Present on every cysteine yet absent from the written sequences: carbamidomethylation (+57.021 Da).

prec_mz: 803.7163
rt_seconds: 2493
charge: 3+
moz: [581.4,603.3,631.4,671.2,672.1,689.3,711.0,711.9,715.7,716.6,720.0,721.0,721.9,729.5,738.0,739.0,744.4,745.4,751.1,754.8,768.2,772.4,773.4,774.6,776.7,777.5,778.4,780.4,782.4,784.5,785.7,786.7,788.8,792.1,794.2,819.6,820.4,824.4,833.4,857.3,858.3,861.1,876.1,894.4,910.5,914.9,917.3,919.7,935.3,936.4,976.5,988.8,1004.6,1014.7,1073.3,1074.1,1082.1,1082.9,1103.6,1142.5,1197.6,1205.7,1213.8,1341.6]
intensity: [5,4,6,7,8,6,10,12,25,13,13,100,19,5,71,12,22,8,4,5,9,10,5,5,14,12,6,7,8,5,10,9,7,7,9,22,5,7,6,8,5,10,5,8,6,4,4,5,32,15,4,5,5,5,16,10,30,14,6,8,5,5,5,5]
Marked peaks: 581.4 is y5 | 744.4 is y6 +Y | 857.3 is y7 +I | 1004.6 is y8 +F | 1205.7 is y10 +SN | 689.3 is y12++ +TA | 738.0 is y13++ +P | 819.6 is y14++ +Y | 876.1 is y15++ +L | 919.7 is y16++ +S | 1082.1 is y19++ +PLD | 772.4 is b7 | 935.3 is b8 +Y | 776.7 is b14++ | 833.4 is b15++ +I | 914.9 is b16++ +Y | 1103.6 is b19++ +FET | 1073.3 is y19-H2O++ | 917.3 is b8-H2O | 745.4 is y6 isotope | 773.4 is b7 isotope | 858.3 is y7 isotope | 936.4 is b8 isotope
What it could be:
1) DMPLDSLYPTASNFIYFETGK (prob. 99%)
Calculated monoisotopic mass: 2408.1246 Da | Error: +1.0 ppm

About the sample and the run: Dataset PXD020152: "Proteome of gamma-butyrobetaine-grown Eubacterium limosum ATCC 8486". The sample was taken from Eubacterium limosum. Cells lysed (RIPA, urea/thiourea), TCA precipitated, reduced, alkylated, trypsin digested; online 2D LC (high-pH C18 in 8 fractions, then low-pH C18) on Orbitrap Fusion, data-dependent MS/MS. The sample: strain: ATCC 8486; genome: CP019962.1; material: cells; treatment: gamma-butyrobetaine as growth substrate; dose: 50 mM; medium: defined anaerobic low salt medium. Enzyme: trypsin. Instrument: Orbitrap Fusion. MS2 resolution: low (0.5 m/z tolerance).